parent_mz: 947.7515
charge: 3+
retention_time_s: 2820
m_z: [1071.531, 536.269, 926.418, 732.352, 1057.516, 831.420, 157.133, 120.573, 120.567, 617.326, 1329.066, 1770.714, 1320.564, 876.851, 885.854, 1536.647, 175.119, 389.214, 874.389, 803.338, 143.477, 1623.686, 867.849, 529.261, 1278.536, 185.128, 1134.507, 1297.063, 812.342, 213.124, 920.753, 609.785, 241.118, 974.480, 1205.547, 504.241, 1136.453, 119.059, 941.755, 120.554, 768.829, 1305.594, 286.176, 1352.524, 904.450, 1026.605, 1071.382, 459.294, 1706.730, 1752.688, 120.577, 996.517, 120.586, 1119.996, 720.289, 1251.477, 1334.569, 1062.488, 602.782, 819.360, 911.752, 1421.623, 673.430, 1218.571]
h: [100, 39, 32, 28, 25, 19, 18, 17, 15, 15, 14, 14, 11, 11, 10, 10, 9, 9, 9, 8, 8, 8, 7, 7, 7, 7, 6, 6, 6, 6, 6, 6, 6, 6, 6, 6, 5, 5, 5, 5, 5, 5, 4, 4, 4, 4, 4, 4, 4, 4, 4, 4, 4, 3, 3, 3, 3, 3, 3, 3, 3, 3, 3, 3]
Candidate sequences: {"ALTSDDDRPYADTDSM[Oxidation]PE[Methyl]VDLDVDR": 0.90}
PTMs: oxidation on M16 and methylation on E18; Theoretical neutral mass: 2840.2294 Da; Bond coverage: 19 of 24; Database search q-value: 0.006; Protein: Chromosome condensation protein dpy-27 (dpy-27, P48996); Species: Caenorhabditis elegans; Order not shown by the fragments: A1-L2, S4-D6, P9-Y10, V23-D24
Labelled peaks:
* 157.133 = a2
* 175.119 = y1
* 185.128 = b2
* 213.124 = internal-PE[Methyl]-CO
* 241.118 = internal-PE[Methyl]
* 286.176 = b3
* 389.214 = y3
* 504.241 = y4
* 536.269 = y9++
* 609.785 = y10++
* 617.326 = y5
* 732.352 = y6
* 768.829 = b14++
* 803.338 = b15-H2O++
* 812.342 = b15++
* 831.420 = y7
* 874.389 = b8
* 876.851 = b16-H2O++
* 885.854 = b16++
* 926.418 = parent-CH4SO+++
* 941.755 = parent-H2O+++
* 974.480 = y8
* 1062.488 = y18++
* 1071.531 = y9
* 1119.996 = y19++
* 1134.507 = b10
* 1205.547 = b11
* 1218.571 = y10
* 1278.536 = y22++
* 1297.063 = y23-CH4SO++
* 1305.594 = y11
* 1320.564 = b12
* 1329.066 = y23++
* 1421.623 = b13
* 1536.647 = b14
* 1623.686 = b15
* 1752.688 = b16-H2O
* 1770.714 = b16

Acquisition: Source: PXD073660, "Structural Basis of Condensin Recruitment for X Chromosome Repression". Sampled organism(s): Caenorhabditis elegans. Experimental condition: treatment: BS3 cross-linking; dose: 0.5 mM BS3; extract: in-gel trypsin digest of cross-linked bands. The protein sample was treated with trypsin for digestion. The mass spectrometer was Orbitrap Ascend.